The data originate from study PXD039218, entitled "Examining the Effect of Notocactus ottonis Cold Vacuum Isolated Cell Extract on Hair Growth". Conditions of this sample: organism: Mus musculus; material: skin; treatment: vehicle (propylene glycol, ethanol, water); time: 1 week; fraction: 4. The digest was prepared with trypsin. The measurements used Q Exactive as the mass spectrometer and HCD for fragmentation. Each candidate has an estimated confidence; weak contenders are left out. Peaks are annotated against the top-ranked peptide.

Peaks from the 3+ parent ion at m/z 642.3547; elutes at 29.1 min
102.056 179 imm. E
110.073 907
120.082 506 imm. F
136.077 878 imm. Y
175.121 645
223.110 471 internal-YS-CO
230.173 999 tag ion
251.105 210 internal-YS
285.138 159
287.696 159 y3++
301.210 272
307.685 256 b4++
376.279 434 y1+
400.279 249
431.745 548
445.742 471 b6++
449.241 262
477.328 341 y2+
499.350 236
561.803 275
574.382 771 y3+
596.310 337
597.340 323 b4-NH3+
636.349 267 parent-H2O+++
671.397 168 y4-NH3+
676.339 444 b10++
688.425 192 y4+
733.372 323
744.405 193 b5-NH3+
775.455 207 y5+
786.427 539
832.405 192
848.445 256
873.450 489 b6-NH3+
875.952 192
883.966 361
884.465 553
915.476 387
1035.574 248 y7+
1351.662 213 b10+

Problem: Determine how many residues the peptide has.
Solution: 13 amino acid residues.

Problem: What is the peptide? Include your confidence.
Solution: [+229.1629]-GGNRFEPYSNPTK[+229.1629]
Confidence in the match: firm, 99%

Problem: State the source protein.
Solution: Heterogeneous nuclear ribonucleoprotein M (Hnrnpm, Q9D0E1, Mus musculus), residues 56 to 68.

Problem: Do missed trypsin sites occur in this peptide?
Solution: Missed after R4; count 1.